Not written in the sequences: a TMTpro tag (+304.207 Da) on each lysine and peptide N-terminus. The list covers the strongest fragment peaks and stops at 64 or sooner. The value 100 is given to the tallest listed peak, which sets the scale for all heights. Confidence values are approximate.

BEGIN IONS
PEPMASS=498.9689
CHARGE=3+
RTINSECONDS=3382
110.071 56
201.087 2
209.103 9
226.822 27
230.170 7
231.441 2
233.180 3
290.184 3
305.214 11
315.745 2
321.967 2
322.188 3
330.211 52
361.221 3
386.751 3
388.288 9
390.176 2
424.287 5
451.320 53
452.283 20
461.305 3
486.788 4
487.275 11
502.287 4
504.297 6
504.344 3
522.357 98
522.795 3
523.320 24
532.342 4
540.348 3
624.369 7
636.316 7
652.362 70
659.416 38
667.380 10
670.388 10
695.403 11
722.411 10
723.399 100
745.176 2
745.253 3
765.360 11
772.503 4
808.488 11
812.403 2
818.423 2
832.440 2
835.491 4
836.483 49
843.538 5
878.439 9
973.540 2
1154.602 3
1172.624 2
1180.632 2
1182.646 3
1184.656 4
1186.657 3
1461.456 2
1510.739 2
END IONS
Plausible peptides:
* FAEAIHAK (99%)
Modified residues: only the fixed ones
Error: -0.2 ppm
Intensity explained: 79%
Bonds covered: 7 of 7
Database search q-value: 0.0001
Fragment matches:
  723.40 b4
  522.36 y2
  652.36 b3
  110.07 imm(H)
  451.32 y1
  330.21 y3^2+
  836.48 b5
  659.42 y3
  523.32 b2
  452.28 b1
  695.40 a4
  305.21 tag ion
  487.28 b6^2+
  808.49 a5
  209.10 internal HA
  624.37 a3
  424.29 a1
  843.54 y5
  772.50 y4
  522.80 b7^2+
  504.34 y2-H2O
  386.75 y4^2+
  322.19 internal AIH
  973.54 b6
  201.09 internal AE

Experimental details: Digestion enzyme: trypsin. These spectra were measured on Orbitrap Fusion Lumos.